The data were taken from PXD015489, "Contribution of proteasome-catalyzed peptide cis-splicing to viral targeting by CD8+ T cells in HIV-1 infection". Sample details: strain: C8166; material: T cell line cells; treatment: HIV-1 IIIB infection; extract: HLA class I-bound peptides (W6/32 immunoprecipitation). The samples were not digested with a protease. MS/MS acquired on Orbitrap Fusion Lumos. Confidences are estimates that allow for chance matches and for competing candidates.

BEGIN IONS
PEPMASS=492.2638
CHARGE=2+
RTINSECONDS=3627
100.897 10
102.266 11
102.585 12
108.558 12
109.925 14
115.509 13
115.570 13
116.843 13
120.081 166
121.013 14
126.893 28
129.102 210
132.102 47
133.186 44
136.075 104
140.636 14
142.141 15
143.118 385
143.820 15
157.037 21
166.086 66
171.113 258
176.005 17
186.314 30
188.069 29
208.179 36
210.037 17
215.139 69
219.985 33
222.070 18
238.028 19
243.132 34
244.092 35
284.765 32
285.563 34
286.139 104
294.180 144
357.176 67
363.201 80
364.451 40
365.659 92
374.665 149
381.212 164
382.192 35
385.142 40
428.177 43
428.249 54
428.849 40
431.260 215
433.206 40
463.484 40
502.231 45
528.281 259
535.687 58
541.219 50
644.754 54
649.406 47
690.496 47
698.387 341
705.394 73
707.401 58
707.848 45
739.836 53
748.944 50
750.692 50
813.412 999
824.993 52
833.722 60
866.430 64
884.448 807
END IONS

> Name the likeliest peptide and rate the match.
#1 VADGLFSKF (99%)

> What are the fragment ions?
immonium F (120.08) | a2 (143.12) | y1 (166.09) | b2 (171.11) | internal-ADG (244.09) | b3 (286.14) | y2 (294.18) | internal-ADGL (357.18) | y3-H2O (363.20) | y3 (381.21) | internal-DGLF (433.21) | y4 (528.28) | y6 (698.39) | y7 (813.41) | y8 (884.45)

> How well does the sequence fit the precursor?
Calculation gives m/z 492.2635, hence an error of +0.7 ppm.

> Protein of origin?
Squalene monooxygenase (SQLE, Q14534), residues 283 to 291.

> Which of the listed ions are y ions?
y1, y2, y3, y4, y6, y7 and y8.